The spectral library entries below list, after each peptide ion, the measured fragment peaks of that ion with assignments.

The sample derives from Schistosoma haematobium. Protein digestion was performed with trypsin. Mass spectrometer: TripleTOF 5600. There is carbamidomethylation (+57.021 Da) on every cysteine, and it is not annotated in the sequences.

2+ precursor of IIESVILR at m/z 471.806
716.442  100 [y6], 199.178  42 [a2], 86.093  31, 587.394  30 [y5], 227.173  16 [b2], 829.528  15 [y7]
698.429  7 [y6-18], 175.116  6 [y1], 401.290  6 [y3], 298.140  6 [internal ESV-18], 271.175  5 [y2-17], 500.357  4 [y4]
942.601  4 [prec], 288.203  3 [y2], 316.150  3 [internal ESV], 199.070  3, 243.131  3, 384.260  3 [y3-17]
698.450  3, 215.137  2, 411.230  2, 300.191  2 [internal SVI], 500.377  2, 356.215  2 [b3]
429.233  2 [internal IESV], 718.446  2, 524.316  2 [b5-18], 187.106  1, 942.643  1, 401.241  1
312.155  1 [internal IES-18], 569.382  1 [y5-18], 217.078  1, 270.148  1, 330.167  1 [internal IES]
ID confidence: 0.99

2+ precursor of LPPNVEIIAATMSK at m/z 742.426
1370.753  100 [y13], 1273.718  61, 183.145  36, 1483.833  26 [prec], 212.099  24, 211.141  22 [b2]
537.273  19 [y5], 440.217  19 [internal PNVE], 963.542  18 [y9], 234.141  18 [y2], 311.171  16 [internal PNV], 1273.695  15 [y12]
608.313  15 [y6], 721.406  14 [y7], 1274.743  13, 553.304  13 [internal PNVEI], 834.484  13 [y8], 763.453  12 [b7]
408.226  12 [internal PPNV], 650.362  12 [b6], 466.236  11 [y4], 380.230  10, 365.185  9 [y3], 86.092  9
1352.739  8 [y13-18], 1062.617  8, 309.156  8 [internal PPN], 1176.661  7, 834.511  6, 905.527  6
129.097  6, 216.130  6 [y2-18], 622.369  5, 666.398  5, 126.049  5, 988.582  5
1353.762  5, 737.438  5, 244.128  4, 343.158  4, 423.187  4, 266.147  4
891.510  4, 1273.773  4, 84.077  3, 609.327  3, 104.048  3, 283.173  3
493.313  3 [a5], 964.564  3, 226.115  3, 422.239  3 [b4], 525.310  3, 536.279  3
988.554  3, 130.080  3, 147.108  3, 184.105  3, 195.109  3, 215.135  3
98.055  3, 186.120  3, 521.312  3 [b5], 808.473  3, 1006.572  3, 1255.685  3 [y12-18]
703.399  3 [y7-18], 1276.708  3, 579.317  2, 581.338  2, 1062.649  2, 590.305  2 [y6-18]
508.281  2, 214.115  2, 382.223  2, 624.342  2, 520.243  2 [y5-17], 695.380  2
167.076  2, 394.248  2 [a4], 735.447  2 [a7], 294.141  2, 1465.809  2, 357.213  2 [internal IAAT]
723.412  2, 243.133  2, 395.195  2, 440.240  2, 509.275  2, 356.220  2 [internal EII]
633.340  2 [b6-17], 963.595  2, 1062.589  2 [y10], 535.288  2, 347.175  2 [y3-18], 746.430  2
498.298  2, 945.527  2 [y9-18], 1275.781  2, 628.356  2 [y12-18(2+)]
ID confidence: 0.99